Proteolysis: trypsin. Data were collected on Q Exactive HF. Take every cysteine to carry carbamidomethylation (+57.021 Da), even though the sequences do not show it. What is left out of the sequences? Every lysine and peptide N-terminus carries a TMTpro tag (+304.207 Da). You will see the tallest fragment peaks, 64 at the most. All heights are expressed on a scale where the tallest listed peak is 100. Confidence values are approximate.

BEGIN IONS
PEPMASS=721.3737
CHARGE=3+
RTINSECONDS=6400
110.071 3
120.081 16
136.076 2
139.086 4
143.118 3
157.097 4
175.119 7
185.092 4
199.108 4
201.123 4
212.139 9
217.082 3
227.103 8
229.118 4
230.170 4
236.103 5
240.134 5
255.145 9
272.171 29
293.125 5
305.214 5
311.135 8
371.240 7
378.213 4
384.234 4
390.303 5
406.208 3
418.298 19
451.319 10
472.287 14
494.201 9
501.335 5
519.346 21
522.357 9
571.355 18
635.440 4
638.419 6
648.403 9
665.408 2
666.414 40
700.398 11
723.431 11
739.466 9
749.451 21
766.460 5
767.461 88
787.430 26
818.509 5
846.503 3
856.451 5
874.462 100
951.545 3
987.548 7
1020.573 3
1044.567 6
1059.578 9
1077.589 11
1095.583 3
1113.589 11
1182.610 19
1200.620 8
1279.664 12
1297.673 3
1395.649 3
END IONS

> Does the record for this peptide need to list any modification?
Yes. The peptide carries the following: phosphorylation on S7.

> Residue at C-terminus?
Arginine, i.e. R.

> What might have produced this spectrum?
- ITFTPSS[Phospho]GISSEVTVPR: 0.98

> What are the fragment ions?
y1 175.119
y2 272.171
y3 371.240
y4 472.287
y5 571.355
y6 700.398
y7 787.430
y8 874.462
y9 987.548
y10 1044.567
y13 1395.649
b1 418.298
b2 519.346
b3 666.414
b4 767.461
b6 951.545
y2-NH3 255.145
y8-H2O 856.451
y11-H3PO4 1113.589
y12-H3PO4 1200.620
y13-H3PO4 1297.673
b2-H2O 501.335
b3-H2O 648.403
b4-H2O 749.451
b5-H2O 846.503
b7-H3PO4 1020.573
b8-H3PO4 1077.589
a1 390.303
a3 638.419
a4 739.466
int. PS-CO 157.097
int. PS 185.092
int. TP 199.108
int. IS 201.123
int. SE 217.082
int. EV 229.118
immonium F 120.081
intact tag 305.214

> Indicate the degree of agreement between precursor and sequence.
The theoretical value, m/z 721.3737, yields a relative error of 0.0 ppm.

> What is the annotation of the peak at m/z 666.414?
You are looking at b3 at m/z 666.414, which corresponds to the first 3 residues (ITF), charge 1+.

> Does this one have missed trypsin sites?
It has none.

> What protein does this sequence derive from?
Tenascin-R (Tnr, Q05546), residues 717 to 733.